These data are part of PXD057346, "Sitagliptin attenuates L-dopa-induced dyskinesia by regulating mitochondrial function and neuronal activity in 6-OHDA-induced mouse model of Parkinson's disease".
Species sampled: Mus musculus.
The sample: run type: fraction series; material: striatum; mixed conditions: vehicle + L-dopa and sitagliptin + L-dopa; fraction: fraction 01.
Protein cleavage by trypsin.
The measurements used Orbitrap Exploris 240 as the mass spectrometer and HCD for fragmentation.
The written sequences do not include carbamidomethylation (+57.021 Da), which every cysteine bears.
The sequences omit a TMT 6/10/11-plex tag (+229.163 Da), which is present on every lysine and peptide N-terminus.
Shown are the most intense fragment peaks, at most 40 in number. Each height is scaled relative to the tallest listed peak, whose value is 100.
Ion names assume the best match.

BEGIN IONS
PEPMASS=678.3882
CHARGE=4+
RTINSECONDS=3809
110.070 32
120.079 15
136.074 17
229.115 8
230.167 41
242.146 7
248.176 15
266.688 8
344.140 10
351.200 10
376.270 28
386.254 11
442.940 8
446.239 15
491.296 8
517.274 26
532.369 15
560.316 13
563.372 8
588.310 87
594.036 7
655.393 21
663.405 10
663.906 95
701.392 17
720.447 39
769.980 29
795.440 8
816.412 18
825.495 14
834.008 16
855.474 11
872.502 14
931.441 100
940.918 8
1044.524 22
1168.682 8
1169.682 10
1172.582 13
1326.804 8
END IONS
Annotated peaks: 376.270 y1; 532.369 y2; 266.688 y2(2+); 872.502 y5; 1326.804 y7; 663.906 y7(2+); 442.940 y7(3+); 720.447 y8(2+); 769.980 y9(2+); 834.008 y10(2+); 594.036 y11(3+); 446.239 b2; 517.274 b3; 588.310 b4; 701.392 b5; 816.412 b6; 931.441 b7; 1044.524 b8; 1172.582 b9; 855.474 y5-17; 655.393 y7-17(2+); 825.495 y10-17(2+); 560.316 a4; 229.115 internal-LD; 242.146 internal-LQ; 344.140 internal-LDD; 795.440 internal-PKPQD; 230.167 whole tag
Candidate: SEAALDDLQVLPKPQDRK
Estimated confidence: near certain, 99%
Molecular formula: C111[13C]12H207N28[15N]3O36
Theoretical neutral mass: 2709.5634 Da
Precursor error: -14.6 ppm
Share of listed intensity explained: 82%
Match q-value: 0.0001
Precursor neutral mass: 2709.524 Da